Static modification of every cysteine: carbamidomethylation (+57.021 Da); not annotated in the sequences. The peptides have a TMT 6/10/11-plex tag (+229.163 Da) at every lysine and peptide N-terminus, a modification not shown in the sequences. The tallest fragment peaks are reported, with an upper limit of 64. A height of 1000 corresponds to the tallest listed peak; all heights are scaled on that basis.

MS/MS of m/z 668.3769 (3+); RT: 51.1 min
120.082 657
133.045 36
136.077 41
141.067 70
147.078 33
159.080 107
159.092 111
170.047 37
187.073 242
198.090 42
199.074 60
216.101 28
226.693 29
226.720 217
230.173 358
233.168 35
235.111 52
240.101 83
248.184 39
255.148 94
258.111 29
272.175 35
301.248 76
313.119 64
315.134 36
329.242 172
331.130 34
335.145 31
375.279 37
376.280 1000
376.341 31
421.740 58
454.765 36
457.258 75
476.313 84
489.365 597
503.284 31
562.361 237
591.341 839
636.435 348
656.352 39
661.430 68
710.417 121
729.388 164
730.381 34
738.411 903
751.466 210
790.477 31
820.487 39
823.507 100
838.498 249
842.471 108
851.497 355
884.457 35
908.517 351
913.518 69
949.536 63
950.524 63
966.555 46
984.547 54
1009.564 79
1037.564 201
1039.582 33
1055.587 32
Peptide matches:
- VFDFLGEQSDFLK | near certain, 99%
Molecular formula: C89[13C]8H145N17[15N]2O26 | Cleavages seen: 12 of 12 | Observed mass: 2002.109 Da | Order taken from the database: none
Fragment ions: 376.280 [y1] | 489.365 [y2] | 636.435 [y3] | 751.466 [y4] | 838.498 [y5] | 966.555 [y6] | 329.242 [b1] | 476.313 [b2] | 591.341 [b3] | 738.411 [b4] | 851.497 [b5] | 908.517 [b6] | 1037.564 [b7] | 820.487 [y5-H2O] | 949.536 [y6-NH3] | 301.248 [a1] | 710.417 [a4] | 823.507 [a5] | 1009.564 [a7] | 159.080 [int. GE-CO] | 187.073 [int. GE] | 198.090 [int. QS-H2O] | 216.101 [int. QS] | 240.101 [int. EQ-H2O] | 258.111 [int. EQ] | 313.119 [int. QSD-H2O] | 315.134 [int. GEQ] | 331.130 [int. QSD] | 120.082 [imm. F] | 230.173 [whole tag] | 950.524 [y6-NH3 13C]
Further peaks fit a co-eluting peptide: WSPELAAACEVWK (3+), giving 503.284 [b2] | 562.361 [y2] | 661.430 [y3] | 729.388 [b4] | 790.477 [y4] | 842.471 [b5] | 913.518 [b6] | 984.547 [b7] | 1055.587 [b8]

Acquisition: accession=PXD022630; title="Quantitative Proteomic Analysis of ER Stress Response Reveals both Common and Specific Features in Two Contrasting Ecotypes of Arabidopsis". Sample from Arabidopsis thaliana. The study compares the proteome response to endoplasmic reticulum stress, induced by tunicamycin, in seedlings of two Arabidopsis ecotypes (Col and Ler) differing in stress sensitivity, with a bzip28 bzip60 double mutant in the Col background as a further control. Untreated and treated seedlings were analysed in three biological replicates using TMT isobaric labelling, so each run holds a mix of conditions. Sample details: material: whole seedlings. The digestion used trypsin. Spectra from Q Exactive, fragmentation method HCD.